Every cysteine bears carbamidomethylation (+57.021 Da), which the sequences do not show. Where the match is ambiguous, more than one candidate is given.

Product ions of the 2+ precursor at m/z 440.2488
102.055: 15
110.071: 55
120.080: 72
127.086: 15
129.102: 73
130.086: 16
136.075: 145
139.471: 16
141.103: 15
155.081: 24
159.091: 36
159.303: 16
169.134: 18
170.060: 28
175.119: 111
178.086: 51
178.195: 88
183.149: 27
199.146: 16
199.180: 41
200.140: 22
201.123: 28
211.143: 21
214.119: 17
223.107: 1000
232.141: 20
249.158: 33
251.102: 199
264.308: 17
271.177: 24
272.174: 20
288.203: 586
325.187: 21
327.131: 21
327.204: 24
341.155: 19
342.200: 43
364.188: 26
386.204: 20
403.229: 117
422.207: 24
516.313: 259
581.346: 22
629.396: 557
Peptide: SYLLDLR [firm]
Elemental formula: C40H66N10O12
Matched intensity: 77%
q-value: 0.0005
Taxon: Homo sapiens
Neutral mass: 878.483 Da
Fragment ions:
223.107 a2
288.203 y2
629.396 y5
516.313 y4
251.102 b2
136.075 immonium Y
403.229 y3
175.119 y1
342.200 LLD internal
364.188 b3
271.177 y2-NH3
386.204 y3-NH3

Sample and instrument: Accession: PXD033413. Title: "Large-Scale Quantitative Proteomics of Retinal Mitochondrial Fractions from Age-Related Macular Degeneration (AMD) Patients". This one is from Homo sapiens. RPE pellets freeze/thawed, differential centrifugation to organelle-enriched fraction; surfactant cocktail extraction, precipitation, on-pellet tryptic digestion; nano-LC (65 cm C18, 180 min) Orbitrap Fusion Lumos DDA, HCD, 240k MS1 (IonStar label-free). Sample conditions: material: retinal pigment epithelium, organelle-enriched fraction; clinical group: no AMD (Minnesota Grading System stage 1). Digested with trypsin. Source instrument: Orbitrap Fusion Lumos.